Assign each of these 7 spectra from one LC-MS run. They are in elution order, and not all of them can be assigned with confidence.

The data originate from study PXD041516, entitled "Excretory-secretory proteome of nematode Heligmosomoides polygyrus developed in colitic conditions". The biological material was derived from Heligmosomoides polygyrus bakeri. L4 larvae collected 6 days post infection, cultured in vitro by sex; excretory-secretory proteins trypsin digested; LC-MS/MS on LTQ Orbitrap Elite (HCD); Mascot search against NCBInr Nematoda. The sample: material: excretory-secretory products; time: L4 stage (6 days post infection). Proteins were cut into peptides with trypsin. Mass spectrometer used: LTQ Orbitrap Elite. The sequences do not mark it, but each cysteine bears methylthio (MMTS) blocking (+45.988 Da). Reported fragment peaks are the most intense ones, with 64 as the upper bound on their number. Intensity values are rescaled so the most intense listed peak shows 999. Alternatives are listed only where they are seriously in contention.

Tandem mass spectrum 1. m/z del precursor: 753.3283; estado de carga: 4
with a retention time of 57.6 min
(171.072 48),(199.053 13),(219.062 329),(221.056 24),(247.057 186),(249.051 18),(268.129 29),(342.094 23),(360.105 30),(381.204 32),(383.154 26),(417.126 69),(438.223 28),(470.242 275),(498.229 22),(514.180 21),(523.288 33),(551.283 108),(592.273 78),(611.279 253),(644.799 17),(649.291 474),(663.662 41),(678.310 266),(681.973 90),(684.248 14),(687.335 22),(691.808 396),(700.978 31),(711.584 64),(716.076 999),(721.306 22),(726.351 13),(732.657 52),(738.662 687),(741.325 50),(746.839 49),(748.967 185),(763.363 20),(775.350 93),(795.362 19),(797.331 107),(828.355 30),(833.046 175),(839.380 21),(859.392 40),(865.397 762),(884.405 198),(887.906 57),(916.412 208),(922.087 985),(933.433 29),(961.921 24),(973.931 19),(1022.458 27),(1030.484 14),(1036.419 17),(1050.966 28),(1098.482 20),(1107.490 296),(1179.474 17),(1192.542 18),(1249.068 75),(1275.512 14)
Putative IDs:
* CPP[Oxidation]GPP[Oxidation]GLP[Oxidation]GPDGPQGHP[Oxidation]GMDGRP[Oxidation]GNP[Oxidation]GPR, 0.55
* CPP[Oxidation]GPP[Oxidation]GLP[Oxidation]GPDGPQGHPGM[Oxidation]DGRP[Oxidation]GNP[Oxidation]GPR, 0.10
* something else, 0.35
Measured neutral mass: 3009.284 Da
Annotated peaks for the first candidate:
ion	m/z
y29++++	716.076
y28+++	922.087
y26+++	865.397
y22+++	738.662
a2	219.062
y22++	1107.490
y9++	470.242
y13++	678.310
y18+++	611.279
y18++	916.412
y27+++	884.405
b2	247.057
y25+++	833.046
internal P[Oxidation]GPP[Oxidation]GL	551.283
b8	797.331
y15++	775.350
y20+++	681.973
y17+++	592.273
y25++	1249.068
b4	417.126
y17++	887.906
y14++	746.839
y21+++	700.978
b3	360.105
b17++	828.355
internal PP[Oxidation]G	268.129
y21++	1050.966
y20++	1022.458
internal P[Oxidation]GPD	383.154
b3-H2O	342.094
y14+++	498.229
b5	514.180
y16++	839.380
y22-H2O++	1098.482
y24+++	795.362
y19++	973.931
y24++	1192.542
b21++	1036.419
b12	1179.474
b7	684.248
y7	726.351

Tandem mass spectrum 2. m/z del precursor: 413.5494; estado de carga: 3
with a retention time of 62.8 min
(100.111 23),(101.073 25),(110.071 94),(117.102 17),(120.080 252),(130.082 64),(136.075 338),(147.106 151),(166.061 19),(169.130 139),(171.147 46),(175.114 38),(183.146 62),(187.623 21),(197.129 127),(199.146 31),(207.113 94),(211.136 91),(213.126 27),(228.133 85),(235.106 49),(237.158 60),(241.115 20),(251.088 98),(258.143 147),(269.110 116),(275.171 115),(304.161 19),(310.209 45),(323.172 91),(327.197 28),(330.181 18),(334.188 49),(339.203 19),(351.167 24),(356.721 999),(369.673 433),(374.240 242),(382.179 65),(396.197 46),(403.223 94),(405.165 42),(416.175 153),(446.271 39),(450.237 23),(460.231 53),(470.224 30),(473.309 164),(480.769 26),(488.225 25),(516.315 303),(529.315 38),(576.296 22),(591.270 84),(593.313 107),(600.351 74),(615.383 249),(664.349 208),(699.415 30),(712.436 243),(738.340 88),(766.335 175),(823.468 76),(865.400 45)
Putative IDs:
* FMHPD[Dehydrated]GVVVQK, 0.85
* something else, 0.15
Backbone bonds with an ion: 5 of 10 | Measured neutral mass: 1237.626 Da | Stretches of unproven order: F1-M2, P4-V7, Q10-K11
Annotated peaks:
ion	m/z
imm(F)	120.080
y3	374.240
b7	766.335
y4	473.309
b3	416.175
y2-NH3	258.143
y2	275.171
imm(H)	110.071
a7	738.340
y8	823.468
y4++	237.158
b8	865.400
y9++	480.769
internal PD[Dehydrated]GV	351.167
internal PD[Dehydrated]GVV	450.237
y3++	187.623

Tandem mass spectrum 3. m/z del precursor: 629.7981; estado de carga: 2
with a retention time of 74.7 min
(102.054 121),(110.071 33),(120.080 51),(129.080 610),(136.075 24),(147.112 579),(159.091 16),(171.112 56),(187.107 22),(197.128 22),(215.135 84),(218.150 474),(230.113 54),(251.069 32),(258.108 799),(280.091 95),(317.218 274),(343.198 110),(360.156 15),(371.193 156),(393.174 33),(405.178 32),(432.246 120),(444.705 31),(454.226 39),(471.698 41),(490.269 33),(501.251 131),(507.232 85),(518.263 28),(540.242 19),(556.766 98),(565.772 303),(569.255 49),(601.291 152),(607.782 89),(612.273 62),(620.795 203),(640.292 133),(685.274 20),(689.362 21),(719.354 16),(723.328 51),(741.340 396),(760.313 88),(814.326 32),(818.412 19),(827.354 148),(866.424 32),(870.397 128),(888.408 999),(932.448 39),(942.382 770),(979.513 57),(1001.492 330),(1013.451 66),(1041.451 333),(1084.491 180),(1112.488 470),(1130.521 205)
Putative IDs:
* GAEIFTADDVAK with a sodium ion in place of a proton (+21.982 Da); the site is not settled, 0.90
Measured neutral mass: 1257.582 Da
Annotated peaks:
ion	m/z
y8	888.408
b3	258.108
b9	942.382
y1	147.112
y2	218.150
b11	1112.488
y7	741.340
b10	1041.451
y9	1001.492
y10++	565.772
y3	317.218
precursor-H2O++	620.795
a11	1084.491
b4	371.193
y11++	601.291
b8	827.354
y6	640.292
y9++	501.251
y8-H2O	870.397
imm(E)	102.054
y4	432.246
a4	343.198
y10-H2O++	556.766
a10	1013.451
internal VA	171.112
a3	230.113
y7-H2O	723.328
imm(F)	120.080
y5	569.255
a5	490.269
y8++	444.705
b5	518.263

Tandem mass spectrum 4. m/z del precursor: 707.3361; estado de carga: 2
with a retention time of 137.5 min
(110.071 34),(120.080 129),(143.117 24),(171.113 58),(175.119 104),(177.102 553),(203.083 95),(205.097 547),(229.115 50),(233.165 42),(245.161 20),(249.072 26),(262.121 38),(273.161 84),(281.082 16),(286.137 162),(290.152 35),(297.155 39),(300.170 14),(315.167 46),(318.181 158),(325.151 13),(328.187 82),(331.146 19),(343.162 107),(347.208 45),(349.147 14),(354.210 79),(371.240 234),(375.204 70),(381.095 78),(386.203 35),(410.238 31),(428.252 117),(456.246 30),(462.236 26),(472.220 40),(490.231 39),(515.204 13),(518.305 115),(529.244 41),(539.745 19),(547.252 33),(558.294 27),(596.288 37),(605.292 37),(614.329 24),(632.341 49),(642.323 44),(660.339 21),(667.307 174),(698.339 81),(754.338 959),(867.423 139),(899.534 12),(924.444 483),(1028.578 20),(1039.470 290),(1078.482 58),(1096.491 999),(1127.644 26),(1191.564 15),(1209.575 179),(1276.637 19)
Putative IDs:
* GFLGDGISCFPVR, 0.99
Backbone bonds with an ion: 10 of 12 | Measured neutral mass: 1412.658 Da | Stretches of unproven order: G1-F2, P11-V12
Annotated peaks:
ion	m/z
y10	1096.491
y6	754.338
a2	177.102
b2	205.097
y8	924.444
y9	1039.470
y3	371.240
y11	1209.575
y5	667.307
b3	318.181
y7	867.423
imm(F)	120.080
y4	518.305
internal LGDG	343.162
y1	175.119
y3-NH3	354.210
b4	375.204
y10-H2O	1078.482
internal LG	171.113
a7	632.341
a4	347.208
b7-H2O	642.323
b6-H2O	529.244
b5-H2O	472.220
b5	490.231
y11++	605.292
y11-H2O++	596.288
b6	547.252
a5	462.236
internal LG-CO	143.117
b7	660.339
y10-H2O++	539.745
y11-H2O	1191.564
b3-H2O	300.170

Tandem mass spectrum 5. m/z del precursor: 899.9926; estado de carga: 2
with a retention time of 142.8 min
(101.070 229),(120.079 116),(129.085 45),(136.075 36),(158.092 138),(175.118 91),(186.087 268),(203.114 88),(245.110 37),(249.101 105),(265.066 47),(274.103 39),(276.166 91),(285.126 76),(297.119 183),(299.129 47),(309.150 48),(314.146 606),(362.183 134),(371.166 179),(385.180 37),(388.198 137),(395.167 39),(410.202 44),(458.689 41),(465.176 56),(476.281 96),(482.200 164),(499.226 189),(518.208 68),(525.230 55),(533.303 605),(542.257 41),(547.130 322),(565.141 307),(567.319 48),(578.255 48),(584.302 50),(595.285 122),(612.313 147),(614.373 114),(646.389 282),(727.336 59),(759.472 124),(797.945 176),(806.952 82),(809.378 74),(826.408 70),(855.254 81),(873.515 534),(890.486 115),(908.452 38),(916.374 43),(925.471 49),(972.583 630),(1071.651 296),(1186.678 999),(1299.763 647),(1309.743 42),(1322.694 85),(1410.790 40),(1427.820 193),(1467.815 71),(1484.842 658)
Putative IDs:
* NAQGQIDVVNLIGSITR isolated at M+1, 0.99
Backbone bonds with an ion: 14 of 16 | Measured neutral mass: 1797.971 Da (M+1 peak) | Stretches of unproven order: N1-A2, S14-I15
Annotated peaks:
ion	m/z
y11	1186.678
y14	1484.842
y12	1299.763
y9	972.583
b3	314.146
y5	533.303
y8	873.515
y10	1071.651
y6	646.389
b2	186.087
imm(Q)	101.070
y13	1427.820
b5	499.226
b3-NH3	297.119
b4	371.166
y15-H2O++	797.945
b5-NH3	482.200
b6	612.313
a2	158.092
y7	759.472
b6-NH3	595.285
precursor-H2O++	890.486
y4	476.281
y1	175.118
y2	276.166
b13	1322.694
y15++	806.952
b8-NH3	809.378
y14-NH3	1467.815
b8	826.408
b7	727.336
b9	925.471
y13-NH3	1410.790
b9-NH3	908.452
internal AQGQ	385.180

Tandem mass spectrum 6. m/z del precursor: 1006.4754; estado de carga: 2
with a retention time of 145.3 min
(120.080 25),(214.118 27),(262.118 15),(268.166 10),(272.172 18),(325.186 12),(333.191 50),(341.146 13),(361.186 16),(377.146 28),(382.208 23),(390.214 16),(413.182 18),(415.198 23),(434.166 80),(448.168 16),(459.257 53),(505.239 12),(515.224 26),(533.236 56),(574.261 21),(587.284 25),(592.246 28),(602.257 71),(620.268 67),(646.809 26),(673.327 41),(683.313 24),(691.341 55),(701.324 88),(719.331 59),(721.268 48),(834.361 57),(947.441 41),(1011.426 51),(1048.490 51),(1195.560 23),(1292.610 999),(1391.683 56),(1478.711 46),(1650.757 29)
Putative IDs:
* VGGFGDSVPFTLIENGCPR isolated at M+1, 0.99
Backbone bonds with an ion: 11 of 18 | Measured neutral mass: 2010.936 Da (M+1 peak) | Stretches of unproven order: V1-G3, G5-D6, E14-C17, P18-R19
Annotated peaks:
ion	m/z
y11	1292.610
b8-H2O	701.324
b7-H2O	602.257
b7	620.268
b8	719.331
y7	834.361
b6	533.236
y12	1391.683
a8	691.341
internal PFTL	459.257
y9	1048.490
a4	333.191
y6	721.268
y13	1478.711
y8	947.441
y15	1650.757
internal GFGD	377.146
b3	214.118
b6-H2O	515.224
y11++	646.809
imm(F)	120.080
y10	1195.560
y2	272.172
b4	361.186
internal GGF	262.118
a6	505.239

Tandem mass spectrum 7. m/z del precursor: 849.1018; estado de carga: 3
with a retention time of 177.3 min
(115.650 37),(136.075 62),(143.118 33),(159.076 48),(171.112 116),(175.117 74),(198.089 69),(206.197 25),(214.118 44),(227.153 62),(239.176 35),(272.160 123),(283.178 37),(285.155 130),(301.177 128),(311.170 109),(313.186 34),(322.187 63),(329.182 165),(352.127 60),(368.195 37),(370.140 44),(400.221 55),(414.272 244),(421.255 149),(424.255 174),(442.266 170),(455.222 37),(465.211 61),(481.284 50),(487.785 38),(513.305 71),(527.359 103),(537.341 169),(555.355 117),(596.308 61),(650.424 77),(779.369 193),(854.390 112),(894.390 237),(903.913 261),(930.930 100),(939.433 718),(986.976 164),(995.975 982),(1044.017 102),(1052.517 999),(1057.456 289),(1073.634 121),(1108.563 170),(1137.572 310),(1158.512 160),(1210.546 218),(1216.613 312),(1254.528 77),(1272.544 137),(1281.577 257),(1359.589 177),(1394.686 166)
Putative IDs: unknown
Measured neutral mass: 2544.284 Da